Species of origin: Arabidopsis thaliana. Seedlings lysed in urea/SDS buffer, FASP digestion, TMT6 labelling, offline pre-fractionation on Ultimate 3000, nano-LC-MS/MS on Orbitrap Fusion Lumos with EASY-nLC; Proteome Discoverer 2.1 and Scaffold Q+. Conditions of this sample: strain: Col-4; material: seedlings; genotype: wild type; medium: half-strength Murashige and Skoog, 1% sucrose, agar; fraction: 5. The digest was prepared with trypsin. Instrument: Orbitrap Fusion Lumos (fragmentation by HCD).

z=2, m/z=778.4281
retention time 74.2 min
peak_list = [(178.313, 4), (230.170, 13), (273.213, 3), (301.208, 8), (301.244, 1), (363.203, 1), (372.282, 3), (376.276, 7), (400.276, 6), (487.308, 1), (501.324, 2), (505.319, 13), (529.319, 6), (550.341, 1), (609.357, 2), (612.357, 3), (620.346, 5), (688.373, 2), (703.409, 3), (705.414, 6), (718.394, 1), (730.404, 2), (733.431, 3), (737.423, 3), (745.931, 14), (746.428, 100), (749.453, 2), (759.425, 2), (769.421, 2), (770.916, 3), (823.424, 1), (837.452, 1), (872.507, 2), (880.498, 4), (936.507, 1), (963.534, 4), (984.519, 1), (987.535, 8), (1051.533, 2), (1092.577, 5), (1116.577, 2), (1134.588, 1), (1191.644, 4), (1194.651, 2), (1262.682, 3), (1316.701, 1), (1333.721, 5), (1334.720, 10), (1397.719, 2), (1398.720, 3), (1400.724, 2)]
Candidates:
1. [TMT6plex]-AVEM[Oxidation]FIDEK[TMT6plex] 99%
Mods: a TMT 6/10/11-plex tag on the N-terminus, oxidation on M4 and a TMT 6/10/11-plex tag on K9
Calculated mass: 1554.8369 Da
Mass error: +3.0 ppm
Intensity explained: 73%
Backbone bonds with an ion: 8 of 8
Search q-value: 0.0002
Observed mass: 1554.842 Da
Assignments:
* 230.170 = cleaved tag
* 273.213 = a1
* 301.208 = b1
* 372.282 = a2
* 376.276 = y1
* 400.276 = b2
* 487.308 = y2-18
* 501.324 = a3
* 505.319 = y2
* 529.319 = b3
* 612.357 = b4-64
* 620.346 = y3
* 733.431 = y4
* 746.428 = precursor-64^2
* 759.425 = b5-64
* 769.421 = precursor-18^2
* 823.424 = b5
* 872.507 = b6-64
* 880.498 = y5
* 936.507 = b6
* 963.534 = y6-64
* 987.535 = b7-64
* 1051.533 = b7
* 1092.577 = y7-64
* 1116.577 = b8-64
* 1191.644 = y8-64